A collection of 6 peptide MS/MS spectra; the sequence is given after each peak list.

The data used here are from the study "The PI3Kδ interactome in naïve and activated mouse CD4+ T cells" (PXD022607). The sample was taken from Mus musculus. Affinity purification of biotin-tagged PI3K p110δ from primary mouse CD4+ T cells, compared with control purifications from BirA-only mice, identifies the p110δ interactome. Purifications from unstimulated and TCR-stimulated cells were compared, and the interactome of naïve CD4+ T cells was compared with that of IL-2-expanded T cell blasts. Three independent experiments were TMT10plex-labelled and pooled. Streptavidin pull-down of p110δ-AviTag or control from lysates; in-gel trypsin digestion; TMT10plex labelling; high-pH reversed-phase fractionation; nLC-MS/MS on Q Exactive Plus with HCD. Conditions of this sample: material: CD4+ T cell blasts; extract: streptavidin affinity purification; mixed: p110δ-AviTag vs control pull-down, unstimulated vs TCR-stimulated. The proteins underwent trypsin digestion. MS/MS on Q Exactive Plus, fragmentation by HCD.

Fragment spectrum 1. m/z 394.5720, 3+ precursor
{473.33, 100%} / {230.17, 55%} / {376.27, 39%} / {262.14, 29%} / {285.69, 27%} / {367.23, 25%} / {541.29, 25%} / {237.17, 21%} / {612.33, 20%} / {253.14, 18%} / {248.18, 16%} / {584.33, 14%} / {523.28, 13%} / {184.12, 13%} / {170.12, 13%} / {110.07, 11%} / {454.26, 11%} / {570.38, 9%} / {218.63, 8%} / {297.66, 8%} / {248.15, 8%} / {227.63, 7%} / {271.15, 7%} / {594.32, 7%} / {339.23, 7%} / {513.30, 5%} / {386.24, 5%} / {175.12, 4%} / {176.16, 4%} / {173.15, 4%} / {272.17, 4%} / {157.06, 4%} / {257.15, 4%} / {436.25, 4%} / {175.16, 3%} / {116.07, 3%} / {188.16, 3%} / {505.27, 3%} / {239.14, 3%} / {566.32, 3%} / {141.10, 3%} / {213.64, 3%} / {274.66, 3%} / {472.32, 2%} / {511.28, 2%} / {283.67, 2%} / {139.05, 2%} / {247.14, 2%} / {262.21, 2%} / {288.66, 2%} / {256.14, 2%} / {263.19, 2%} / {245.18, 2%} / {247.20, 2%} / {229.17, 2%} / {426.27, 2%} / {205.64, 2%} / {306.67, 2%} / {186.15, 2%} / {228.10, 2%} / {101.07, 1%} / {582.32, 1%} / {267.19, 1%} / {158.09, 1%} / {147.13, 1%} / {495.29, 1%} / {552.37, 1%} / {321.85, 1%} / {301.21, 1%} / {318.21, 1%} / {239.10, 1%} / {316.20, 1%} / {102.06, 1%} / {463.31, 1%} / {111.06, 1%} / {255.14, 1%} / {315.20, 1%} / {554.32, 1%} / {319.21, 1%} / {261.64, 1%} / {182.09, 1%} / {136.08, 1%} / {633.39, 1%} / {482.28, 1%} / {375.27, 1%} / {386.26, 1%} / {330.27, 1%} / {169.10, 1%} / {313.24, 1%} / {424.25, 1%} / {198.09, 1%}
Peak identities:
- y1 +K(+229.16), 376.27
- y2 +P, 473.33
- y2^2, 237.17
- y3 +P, 570.38
- y3^2, 285.69
- b1 +(+229.16)-H, 367.23
- b1^2, 184.12
- b2 +S, 454.26
- b2^2, 227.63
- b3 +S, 541.29
- b3^2, 271.15
- b4 +A, 612.33
- b4^2, 306.67
- y3-H2O, 552.37
- b2-H2O, 436.25
- b2-H2O^2, 218.63
- b3-H2O, 523.28
- b3-H2O^2, 262.14
- b4-H2O, 594.32
- b4-H2O^2, 297.66
- a1, 339.23
- a2, 426.27
- a3, 513.30
- a4, 584.33
- int(AP-CO), 141.10
- int(AP), 169.10
- immonium H, 110.07
- cleaved tag, 230.17
Assignment: (+229.16)-HSSAPPK(+229.16) (confidence 0.99)
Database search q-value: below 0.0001

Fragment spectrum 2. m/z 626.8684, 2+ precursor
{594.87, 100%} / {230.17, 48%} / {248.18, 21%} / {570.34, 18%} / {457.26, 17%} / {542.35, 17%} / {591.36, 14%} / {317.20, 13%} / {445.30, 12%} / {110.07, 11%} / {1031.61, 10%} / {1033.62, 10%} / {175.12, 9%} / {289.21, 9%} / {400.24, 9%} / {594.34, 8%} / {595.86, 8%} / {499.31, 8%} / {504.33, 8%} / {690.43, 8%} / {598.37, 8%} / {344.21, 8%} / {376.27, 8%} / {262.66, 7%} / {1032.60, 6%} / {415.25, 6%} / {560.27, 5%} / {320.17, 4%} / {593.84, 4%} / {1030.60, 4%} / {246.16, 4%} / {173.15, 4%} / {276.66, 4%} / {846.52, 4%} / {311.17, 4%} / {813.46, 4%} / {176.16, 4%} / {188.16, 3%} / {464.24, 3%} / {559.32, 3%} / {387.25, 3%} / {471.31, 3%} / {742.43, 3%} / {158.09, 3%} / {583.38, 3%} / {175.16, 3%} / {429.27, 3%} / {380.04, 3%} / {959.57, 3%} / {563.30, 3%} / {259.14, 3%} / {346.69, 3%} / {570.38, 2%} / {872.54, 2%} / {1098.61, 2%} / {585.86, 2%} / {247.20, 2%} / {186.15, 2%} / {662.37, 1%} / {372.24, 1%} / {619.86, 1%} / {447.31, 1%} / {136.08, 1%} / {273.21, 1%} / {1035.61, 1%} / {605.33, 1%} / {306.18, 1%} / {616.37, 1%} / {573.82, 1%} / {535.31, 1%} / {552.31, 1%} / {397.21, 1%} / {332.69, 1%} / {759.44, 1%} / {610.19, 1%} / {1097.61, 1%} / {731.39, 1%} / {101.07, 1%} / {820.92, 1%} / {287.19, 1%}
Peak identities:
- y1 +K(+229.16), 376.27
- y2 +A, 447.31
- y3 +G, 504.33
- y4 +S, 591.36
- y5 +V, 690.43
- b1 +(+229.16)-S, 317.20
- b2 +M(+15.99), 464.24
- b3 +V, 563.30
- b4 +V, 662.37
- y7-CH4SO, 872.54
- b2-CH4SO, 400.24
- b3-CH4SO, 499.31
- b4-CH4SO, 598.37
- b6-CH4SO, 742.43
- b7-CH4SO, 813.46
- a1, 289.21
- a3, 535.31
- precursor-CH4SO^2, 594.87
- cleaved tag, 230.17
Assignment: (+229.16)-SM(+15.99)VVSGAK(+229.16) (confidence 0.90)
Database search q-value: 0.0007; Protein match: DNA-directed RNA polymerase II subunit RPB1 (Polr2a, P08775)

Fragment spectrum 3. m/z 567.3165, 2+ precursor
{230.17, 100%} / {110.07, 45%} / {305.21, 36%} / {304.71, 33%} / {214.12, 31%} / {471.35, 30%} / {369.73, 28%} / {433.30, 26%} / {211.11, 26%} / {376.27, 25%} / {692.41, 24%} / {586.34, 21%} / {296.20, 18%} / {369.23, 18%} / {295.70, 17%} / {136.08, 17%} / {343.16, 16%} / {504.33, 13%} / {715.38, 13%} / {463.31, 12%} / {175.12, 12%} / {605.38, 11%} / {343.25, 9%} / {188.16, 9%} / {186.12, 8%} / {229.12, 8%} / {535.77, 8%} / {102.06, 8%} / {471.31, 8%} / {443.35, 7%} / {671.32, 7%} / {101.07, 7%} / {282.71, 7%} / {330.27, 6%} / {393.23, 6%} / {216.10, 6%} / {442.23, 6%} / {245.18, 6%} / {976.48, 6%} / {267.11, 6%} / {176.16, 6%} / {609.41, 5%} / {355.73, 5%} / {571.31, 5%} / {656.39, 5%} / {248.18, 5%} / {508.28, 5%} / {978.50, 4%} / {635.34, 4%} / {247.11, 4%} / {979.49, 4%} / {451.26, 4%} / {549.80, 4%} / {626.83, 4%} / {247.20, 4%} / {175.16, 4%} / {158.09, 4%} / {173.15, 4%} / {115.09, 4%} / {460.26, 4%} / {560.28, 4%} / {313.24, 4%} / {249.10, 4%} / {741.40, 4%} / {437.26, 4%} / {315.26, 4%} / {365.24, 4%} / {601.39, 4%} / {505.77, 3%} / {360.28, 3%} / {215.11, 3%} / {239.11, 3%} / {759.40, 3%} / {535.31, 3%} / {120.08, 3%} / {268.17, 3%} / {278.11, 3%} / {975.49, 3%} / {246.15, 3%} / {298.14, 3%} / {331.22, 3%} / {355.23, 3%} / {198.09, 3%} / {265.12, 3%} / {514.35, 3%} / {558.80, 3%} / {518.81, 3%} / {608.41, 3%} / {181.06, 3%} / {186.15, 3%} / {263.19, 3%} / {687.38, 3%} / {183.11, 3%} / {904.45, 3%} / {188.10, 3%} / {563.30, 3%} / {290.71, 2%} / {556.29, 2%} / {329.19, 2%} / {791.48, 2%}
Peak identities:
- y1 +K(+229.16), 376.27
- y2 +G, 433.30
- y3 +A, 504.33
- y4 +T, 605.38
- y5 +S, 692.41
- y6 +V, 791.48
- b2 +(+42.01)-SV, 229.12
- b3 +N, 343.16
- b4 +V, 442.23
- b2-H2O, 211.11
- a1, 102.06
- precursor-NH3^2, 558.80
- cleaved tag, 230.17
Assignment: (+42.01)-SVNVSTAGK(+229.16) (confidence 0.90)
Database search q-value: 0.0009; Protein match: Zinc finger protein 608 (Znf608, Q56A10)

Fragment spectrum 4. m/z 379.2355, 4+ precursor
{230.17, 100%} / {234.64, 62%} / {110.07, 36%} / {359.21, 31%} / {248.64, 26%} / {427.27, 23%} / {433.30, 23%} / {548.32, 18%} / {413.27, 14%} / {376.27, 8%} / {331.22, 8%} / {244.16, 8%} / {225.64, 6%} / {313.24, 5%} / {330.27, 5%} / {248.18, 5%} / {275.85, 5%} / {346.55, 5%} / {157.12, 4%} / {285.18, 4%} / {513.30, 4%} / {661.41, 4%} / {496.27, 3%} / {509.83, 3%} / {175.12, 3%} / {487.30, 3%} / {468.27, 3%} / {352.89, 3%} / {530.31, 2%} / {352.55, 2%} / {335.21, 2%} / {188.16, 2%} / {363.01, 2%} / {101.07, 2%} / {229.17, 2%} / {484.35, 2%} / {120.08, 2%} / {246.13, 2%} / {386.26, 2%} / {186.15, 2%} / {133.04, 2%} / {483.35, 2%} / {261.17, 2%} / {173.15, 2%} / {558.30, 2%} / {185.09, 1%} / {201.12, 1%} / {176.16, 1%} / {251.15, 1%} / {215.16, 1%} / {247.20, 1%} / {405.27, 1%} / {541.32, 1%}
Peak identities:
- y1 +K(+229.16), 376.27
- y2 +G, 433.30
- y3 +D, 548.32
- y4 +L, 661.41
- y5^2 +K(+229.16), 509.83
- b1 +(+229.16)-E, 359.21
- b2 +H, 496.27
- b2^2, 248.64
- b3^2 +K(+229.16), 427.27
- b3^3, 285.18
- b5^2 +LD, 541.32
- y3-H2O, 530.31
- a1, 331.22
- a2, 468.27
- immonium H, 110.07
- cleaved tag, 230.17
Assignment: (+229.16)-EHK(+229.16)LDGK(+229.16) (confidence 0.99)
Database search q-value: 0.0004; Protein match: Heterogeneous nuclear ribonucleoprotein D-like (Hnrnpdl, Q9Z130)

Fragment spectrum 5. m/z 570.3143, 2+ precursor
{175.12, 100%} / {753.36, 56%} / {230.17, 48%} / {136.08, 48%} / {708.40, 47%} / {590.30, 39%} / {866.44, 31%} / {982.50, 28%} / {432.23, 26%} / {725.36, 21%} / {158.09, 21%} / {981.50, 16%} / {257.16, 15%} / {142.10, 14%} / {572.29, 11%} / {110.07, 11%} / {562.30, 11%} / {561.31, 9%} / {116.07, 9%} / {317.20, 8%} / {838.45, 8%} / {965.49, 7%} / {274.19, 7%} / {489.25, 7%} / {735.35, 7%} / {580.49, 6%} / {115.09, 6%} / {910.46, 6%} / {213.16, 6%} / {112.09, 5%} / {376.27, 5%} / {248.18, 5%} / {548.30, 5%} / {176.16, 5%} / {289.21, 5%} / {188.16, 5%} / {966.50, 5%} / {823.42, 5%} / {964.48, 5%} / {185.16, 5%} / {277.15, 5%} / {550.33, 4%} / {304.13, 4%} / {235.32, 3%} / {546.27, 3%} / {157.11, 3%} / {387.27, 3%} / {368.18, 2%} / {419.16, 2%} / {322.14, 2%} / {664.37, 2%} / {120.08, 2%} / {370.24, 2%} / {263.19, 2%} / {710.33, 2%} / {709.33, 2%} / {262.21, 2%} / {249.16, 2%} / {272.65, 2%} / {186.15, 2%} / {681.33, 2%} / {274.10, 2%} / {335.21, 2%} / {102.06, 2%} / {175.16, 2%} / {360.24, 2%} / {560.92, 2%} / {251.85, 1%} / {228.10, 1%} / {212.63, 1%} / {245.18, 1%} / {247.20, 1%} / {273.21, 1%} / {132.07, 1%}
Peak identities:
- y1 +R, 175.12
- y2 +V, 274.19
- y3 +L, 387.27
- y4 +Y, 550.33
- y6 +GT, 708.40
- y7 +D, 823.42
- b1 +(+229.16)-S, 317.20
- b2 +D, 432.23
- b3 +G, 489.25
- b4 +T, 590.30
- b5 +Y, 753.36
- b6 +L, 866.44
- y1-H2O, 157.11
- y1-NH3, 158.09
- y2-NH3, 257.16
- y3-NH3, 370.24
- b4-H2O, 572.29
- b5-H2O, 735.35
- a1, 289.21
- a4, 562.30
- a5, 725.36
- a6, 838.45
- precursor-H2O^2, 561.31
- int(LV-CO), 185.16
- int(LV), 213.16
- int(YL-CO), 249.16
- int(DGT), 274.10
- int(YL), 277.15
- int(GTY-H2O), 304.13
- int(GTY), 322.14
- immonium R-NH3, 112.09
- immonium Y, 136.08
- cleaved tag, 230.17
Assignment: (+229.16)-SDGTYLVR (confidence 0.99)
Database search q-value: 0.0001; Protein match: Proto-oncogene vav (Vav1, P27870)

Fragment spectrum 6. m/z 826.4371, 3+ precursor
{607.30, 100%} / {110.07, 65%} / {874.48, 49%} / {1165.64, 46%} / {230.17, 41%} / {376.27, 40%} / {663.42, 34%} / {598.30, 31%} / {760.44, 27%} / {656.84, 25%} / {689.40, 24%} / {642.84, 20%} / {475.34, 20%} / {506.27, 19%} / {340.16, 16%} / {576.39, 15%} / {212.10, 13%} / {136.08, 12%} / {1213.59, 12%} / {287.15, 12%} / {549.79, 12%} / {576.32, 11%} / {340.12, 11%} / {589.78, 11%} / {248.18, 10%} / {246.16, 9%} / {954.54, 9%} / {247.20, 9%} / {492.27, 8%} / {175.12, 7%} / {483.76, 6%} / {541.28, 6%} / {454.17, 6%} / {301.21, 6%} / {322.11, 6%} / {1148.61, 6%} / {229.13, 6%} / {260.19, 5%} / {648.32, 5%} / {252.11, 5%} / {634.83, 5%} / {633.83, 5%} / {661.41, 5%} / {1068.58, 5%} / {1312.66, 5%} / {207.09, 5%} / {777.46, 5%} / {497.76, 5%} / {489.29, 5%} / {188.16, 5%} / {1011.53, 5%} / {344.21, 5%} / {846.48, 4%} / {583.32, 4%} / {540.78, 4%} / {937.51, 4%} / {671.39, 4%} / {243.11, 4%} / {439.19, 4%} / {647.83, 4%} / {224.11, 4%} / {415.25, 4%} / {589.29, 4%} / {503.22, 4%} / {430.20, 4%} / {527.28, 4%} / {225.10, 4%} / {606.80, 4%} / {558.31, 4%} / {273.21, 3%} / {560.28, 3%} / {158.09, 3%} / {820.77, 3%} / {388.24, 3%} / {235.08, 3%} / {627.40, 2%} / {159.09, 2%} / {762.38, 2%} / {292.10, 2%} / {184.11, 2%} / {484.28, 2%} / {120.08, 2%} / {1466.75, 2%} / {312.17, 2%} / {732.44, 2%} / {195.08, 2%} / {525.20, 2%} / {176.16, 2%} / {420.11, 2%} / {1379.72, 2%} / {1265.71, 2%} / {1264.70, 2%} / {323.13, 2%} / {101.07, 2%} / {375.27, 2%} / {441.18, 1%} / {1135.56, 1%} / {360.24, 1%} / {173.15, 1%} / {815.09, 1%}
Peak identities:
- y1 +K(+229.16), 376.27
- y2 +V, 475.34
- y3 +T, 576.39
- y4 +S, 663.42
- y6 +QY, 954.54
- y7 +N, 1068.58
- y8 +P, 1165.64
- y8^2, 583.32
- y9 +V, 1264.70
- y10 +D, 1379.72
- y11 +S, 1466.75
- b1 +(+229.16)-A, 301.21
- b2 +S, 388.24
- b3 +T, 489.29
- b4 +S, 576.32
- b5 +L, 689.40
- b6 +A, 760.44
- b7 +N, 874.48
- b8 +H, 1011.53
- b8^2, 506.27
- b9^2 +S, 549.79
- b10 +D, 1213.59
- b10^2, 607.30
- b11 +V, 1312.66
- b11^2, 656.84
- b13^2 +PN, 762.38
- y6-NH3, 937.51
- y8-NH3, 1148.61
- b4-H2O, 558.31
- b5-H2O, 671.39
- b8-NH3^2, 497.76
- b9-H2O^2, 540.78
- b9-NH3^2, 541.28
- b10-H2O^2, 598.30
- b11-H2O^2, 647.83
- b11-NH3^2, 648.32
- a1, 273.21
- a2, 360.24
- a5, 661.41
- a6, 732.44
- a7, 846.48
- int(PN-CO), 184.11
- int(HS-H2O), 207.09
- int(PN), 212.10
- int(NH-CO), 224.11
- int(HS), 225.10
- int(NQ), 243.11
- int(NH), 252.11
- int(HSD-H2O), 322.11
- int(HSD), 340.12
- int(PNQ), 340.16
- int(HSDV), 439.19
- int(NHSD), 454.17
- int(PNQY), 503.22
- immonium Q, 101.07
- immonium H, 110.07
- immonium Y, 136.08
- cleaved tag, 230.17
- y9+i, 1265.71
Assignment: (+229.16)-ASTSLANHSDVPNQYSTVK(+229.16) (confidence 0.99)
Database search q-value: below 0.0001; Protein match: Biorientation of chromosomes in cell division protein 1-like 1 (Bod1l, E9Q6J5)